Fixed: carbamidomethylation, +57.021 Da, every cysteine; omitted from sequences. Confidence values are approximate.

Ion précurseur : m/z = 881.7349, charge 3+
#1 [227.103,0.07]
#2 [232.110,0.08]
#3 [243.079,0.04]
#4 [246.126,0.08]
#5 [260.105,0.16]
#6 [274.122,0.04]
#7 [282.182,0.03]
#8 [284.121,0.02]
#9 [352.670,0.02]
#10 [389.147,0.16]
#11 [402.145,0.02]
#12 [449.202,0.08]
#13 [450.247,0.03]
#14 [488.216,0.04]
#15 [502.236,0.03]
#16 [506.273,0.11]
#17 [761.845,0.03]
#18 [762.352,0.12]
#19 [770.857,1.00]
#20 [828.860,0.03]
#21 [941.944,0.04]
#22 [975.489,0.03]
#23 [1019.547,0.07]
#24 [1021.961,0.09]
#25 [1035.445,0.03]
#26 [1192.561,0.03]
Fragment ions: 770.857 [y13++], 389.147 [internal CLD], 260.105 [b2], 762.352 [y13-NH3++], 506.273 [y4], 1021.961 [y17++], 246.126 [internal CL-CO], 232.110 [a2], 488.216 [b4], 941.944 [y16++], 274.122 [internal CL], 761.845 [y13-H2O++], 1192.561 [y20++], 502.236 [internal CLDI], 975.489 [y8-NH3], 402.145 [internal PSCG]
Interpretation: VCLDICNIDPSCGFGSWRPSFR
Confidence: good
Formula: C114H171N33O34S3
Calculated monoisotopic mass: 2642.1828 Da
Error: +0.0 ppm
Bond coverage: 6 of 21
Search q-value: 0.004
Protein match: Collagen alpha-3(VI) chain (COL6A3, P12111)
Position in protein: 2586-2607
Measured neutral mass: 2642.183 Da
Specificity: one end was not made by the enzyme

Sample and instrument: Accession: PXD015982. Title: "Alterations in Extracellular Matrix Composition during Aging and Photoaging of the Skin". Origin (species): Homo sapiens. The study examines how intrinsic aging and photoaging change the proteomic composition of the human dermal extracellular matrix. Skin from six donors in two groups (likely young and aged) was sampled at the hip, the inner arm (sun-protected) and the forearm (sun-exposed). Each sample was split into sequential cellular, soluble ECM and insoluble ECM fractions, which were analysed separately. Experimental condition: material: skin, inner arm (sun-protected). Protease: trypsin. The mass spectrometer was LTQ Orbitrap Velos.